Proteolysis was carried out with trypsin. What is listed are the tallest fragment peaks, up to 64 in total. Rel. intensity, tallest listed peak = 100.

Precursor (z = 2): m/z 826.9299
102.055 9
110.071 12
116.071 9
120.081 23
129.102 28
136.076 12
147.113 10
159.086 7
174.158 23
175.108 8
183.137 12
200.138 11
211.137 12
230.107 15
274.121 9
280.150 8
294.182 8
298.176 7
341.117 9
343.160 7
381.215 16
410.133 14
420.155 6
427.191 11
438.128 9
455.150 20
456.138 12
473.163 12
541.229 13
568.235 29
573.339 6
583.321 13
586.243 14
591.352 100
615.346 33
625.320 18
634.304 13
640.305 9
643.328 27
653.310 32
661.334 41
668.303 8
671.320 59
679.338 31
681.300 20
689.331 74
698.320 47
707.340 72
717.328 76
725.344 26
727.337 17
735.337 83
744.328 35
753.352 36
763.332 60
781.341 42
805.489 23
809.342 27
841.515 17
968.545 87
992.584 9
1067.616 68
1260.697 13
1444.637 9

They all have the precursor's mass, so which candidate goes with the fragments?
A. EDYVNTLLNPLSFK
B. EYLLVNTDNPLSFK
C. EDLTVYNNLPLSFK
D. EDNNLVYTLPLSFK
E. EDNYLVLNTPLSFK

Answer D: EDNNLVYTLPLSFK. Ion matches (b and y): 4 for A, 4 for B, 4 for C, 9 for D and 4 for E.

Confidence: almost certain
Explained peaks: 591.352 = y5 | 968.545 = y8 | 1067.616 = y9 | 568.235 = b5-H2O | 129.102 = y1-H2O | 805.489 = y7 | 120.081 = imm. F | 455.150 = b4-H2O | 381.215 = y3 | 586.243 = b5 | 456.138 = b4-NH3 | 136.076 = imm. Y | 473.163 = b4 | 147.113 = y1 | 102.055 = a1 | 294.182 = y2 | 298.176 = PLS internal | 573.339 = y5-H2O